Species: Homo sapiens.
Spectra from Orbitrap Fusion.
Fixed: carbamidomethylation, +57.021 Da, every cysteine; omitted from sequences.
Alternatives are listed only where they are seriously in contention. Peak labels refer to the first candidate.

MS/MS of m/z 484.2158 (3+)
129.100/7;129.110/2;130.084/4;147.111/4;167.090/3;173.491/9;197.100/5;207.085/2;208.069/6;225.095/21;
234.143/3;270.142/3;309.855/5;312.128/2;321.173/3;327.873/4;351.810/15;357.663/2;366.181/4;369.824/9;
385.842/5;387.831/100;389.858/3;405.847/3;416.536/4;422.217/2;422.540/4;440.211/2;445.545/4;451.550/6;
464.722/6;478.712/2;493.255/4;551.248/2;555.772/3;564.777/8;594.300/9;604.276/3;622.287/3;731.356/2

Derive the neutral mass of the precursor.
1449.626 Da, where the mass equals 3 times (m/z − 1.00728).

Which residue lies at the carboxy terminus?
Lysine, written K.

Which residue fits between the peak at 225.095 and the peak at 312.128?
Between the peaks lies a gap of 87.033, matching serine (S), for which the residue mass is 87.032.

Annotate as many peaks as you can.
| m/z | ion |
|---|---|
| 147.111 | y1 +K |
| 234.143 | y2 +S |
| 321.173 | y3 +S |
| 422.217 | y4 +T |
| 493.255 | y5 +A |
| 594.300 | y6 +T |
| 731.356 | y7 +H |
| 366.181 | y7^2 |
| 225.095 | b2 +SH |
| 312.128 | b3 +S |
| 129.100 | y1-18 |
| 130.084 | y1-17 |
| 357.663 | y7-17^2 |
| 464.722 | y9-98^2 |
| 564.777 | y11-98^2 |
| 207.085 | b2-18 |
| 622.287 | b6-98 |
| 197.100 | a2 |
| 451.550 | parent-98^3 |

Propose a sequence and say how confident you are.
SHSLS(ph)QHTATSSK (confidence 98%)

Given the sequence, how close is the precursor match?
theoretical_mz=484.2156; error=+0.4 ppm.

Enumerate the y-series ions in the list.
y1, y2, y3, y4, y5, y6 and y7.